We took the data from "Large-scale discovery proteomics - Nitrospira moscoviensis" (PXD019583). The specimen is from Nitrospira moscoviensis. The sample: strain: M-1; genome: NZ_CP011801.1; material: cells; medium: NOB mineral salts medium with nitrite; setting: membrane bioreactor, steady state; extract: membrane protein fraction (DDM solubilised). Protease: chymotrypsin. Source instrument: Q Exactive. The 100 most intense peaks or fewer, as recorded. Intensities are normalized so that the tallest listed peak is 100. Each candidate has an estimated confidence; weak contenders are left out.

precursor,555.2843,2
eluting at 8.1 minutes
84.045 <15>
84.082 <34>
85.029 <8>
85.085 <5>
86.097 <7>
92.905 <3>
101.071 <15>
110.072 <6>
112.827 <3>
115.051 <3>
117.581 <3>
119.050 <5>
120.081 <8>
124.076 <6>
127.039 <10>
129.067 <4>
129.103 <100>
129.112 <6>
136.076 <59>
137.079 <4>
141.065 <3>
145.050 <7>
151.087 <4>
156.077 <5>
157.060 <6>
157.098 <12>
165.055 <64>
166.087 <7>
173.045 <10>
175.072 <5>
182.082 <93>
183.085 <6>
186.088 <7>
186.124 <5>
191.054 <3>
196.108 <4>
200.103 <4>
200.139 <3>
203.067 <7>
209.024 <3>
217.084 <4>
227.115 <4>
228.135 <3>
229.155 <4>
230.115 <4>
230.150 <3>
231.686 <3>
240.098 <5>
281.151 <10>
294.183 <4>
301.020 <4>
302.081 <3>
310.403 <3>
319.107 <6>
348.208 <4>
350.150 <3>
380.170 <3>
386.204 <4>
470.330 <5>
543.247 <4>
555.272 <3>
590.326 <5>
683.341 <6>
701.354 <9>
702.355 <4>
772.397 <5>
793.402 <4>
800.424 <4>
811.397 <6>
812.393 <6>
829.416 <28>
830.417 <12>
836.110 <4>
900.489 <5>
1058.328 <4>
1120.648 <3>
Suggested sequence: KTGTGQQAGVY (99%)
Modified residues: none
Elemental formula: C47H76N14O17
Calculated mass: 1108.5513 Da
Precursor error: +2.5 ppm
Matched intensity: 42%
Backbone bonds with an ion: 5 of 10
Protein match: Putative Lipoprotein, TraT related (NITMOv2_4833, A0A0K2GJT5)
Order taken from the database: K1-T2, G3-Q7
Matched peaks: 182.082 = y1, 136.076 = Y immonium, 84.082 = K-NH3 immonium, 829.416 = b9, 84.045 = Q-NH3 immonium, 101.071 = Q immonium, 830.417 = b9 iso1, 281.151 = y2, 701.354 = b7, 812.393 = b9-NH3, 183.085 = y1 iso1, 683.341 = b7-H2O, 85.085 = K-NH3 immonium iso1, 772.397 = b8, 137.079 = Y immonium iso1, 702.355 = b7 iso1, 228.135 = int(AGV), 230.150 = b2